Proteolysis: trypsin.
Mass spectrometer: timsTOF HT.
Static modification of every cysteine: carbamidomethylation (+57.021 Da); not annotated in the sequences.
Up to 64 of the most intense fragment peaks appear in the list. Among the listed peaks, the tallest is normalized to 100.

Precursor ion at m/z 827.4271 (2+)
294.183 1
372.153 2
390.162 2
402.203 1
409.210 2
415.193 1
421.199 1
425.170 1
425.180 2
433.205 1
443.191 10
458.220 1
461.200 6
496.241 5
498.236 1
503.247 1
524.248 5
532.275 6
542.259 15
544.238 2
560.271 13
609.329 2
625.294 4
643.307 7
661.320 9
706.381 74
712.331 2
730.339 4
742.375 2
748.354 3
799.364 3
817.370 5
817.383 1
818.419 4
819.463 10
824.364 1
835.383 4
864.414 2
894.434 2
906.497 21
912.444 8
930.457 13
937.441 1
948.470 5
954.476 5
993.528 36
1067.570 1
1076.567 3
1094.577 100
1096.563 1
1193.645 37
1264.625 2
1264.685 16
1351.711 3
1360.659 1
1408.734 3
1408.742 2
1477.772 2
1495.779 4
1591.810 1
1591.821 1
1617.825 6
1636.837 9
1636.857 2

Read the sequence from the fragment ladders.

The uncharged mass of the precursor at m/z 827.4271 (2+) is 1652.840 Da.

The y-ion series, read from the C-terminus, with a start of 19.018 (water plus a proton):
y2 294.183: +275.165 = possibly F + K
y3 409.210: +115.027 = D
y4 496.241: +87.031 = S
y5 609.329: +113.088 = L/I
y6 706.381: +97.052 = P
y7 819.463: +113.082 = L/I
y8 906.497: +87.034 = S
y9 993.528: +87.031 = S
y10 1094.577: +101.049 = T
y11 1193.645: +99.068 = V
y12 1264.685: +71.040 = A
y13 1351.711: +87.026 = S
y14 1408.734: +57.023 = G
y15 1495.779: +87.045 = S
Intact peptide (MH+) less the final y ion: 158.07 = possibly A + S, or G + T

Reading the b ions from the N-terminus, with a proton (1.007) as the start:
b? 390.162: +389.155 = a gap, left open
b? 461.200: +71.038 = A
b? 560.271: +99.071 = V
b? 661.320: +101.049 = T
b? 748.354: +87.034 = S
b? 835.383: +87.029 = S
b? 948.470: +113.087 = L/I
b? 1360.659: +412.189 = a gap, left open
Delta (MH+ - H2O - last b): 275.18 = possibly F + K

Combined: [158.07 Da]SGSAVTSSLPLSD[275.165 Da]. These steps give only the mass of each gap. Leu and Ile weigh the same, so both are written L.

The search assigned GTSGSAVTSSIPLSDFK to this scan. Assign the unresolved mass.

158.07 = GT (calculated 158.069)
275.165 = FK (calculated 275.163)
The peptide's calculated mass is 1652.826 Da.

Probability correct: 99%
Annotation:
* 1094.58 = y10
* 706.38 = y6
* 1193.65 = y11
* 993.53 = y9
* 906.50 = y8
* 1264.69 = y12
* 542.26 = b7-H2O
* 560.27 = b7
* 930.46 = b11-H2O
* 819.46 = y7
* 443.19 = b6-H2O
* 661.32 = b8
* 643.31 = b8-H2O
* 461.20 = b6
* 532.28 = a7
* 496.24 = y4
* 817.37 = b10-H2O
* 948.47 = b11
* 835.38 = b10
* 730.34 = b9-H2O
* 818.42 = prec-H2O++
* 1495.78 = y15
* 1351.71 = y13
* 748.35 = b9
* 1076.57 = y10-H2O
* 1408.73 = y14
* 409.21 = y3
* 609.33 = y5
* 390.16 = b5
* 372.15 = b5-H2O
* 1477.77 = y15-H2O
* 1360.66 = b15
* 433.21 = a6
* 294.18 = y2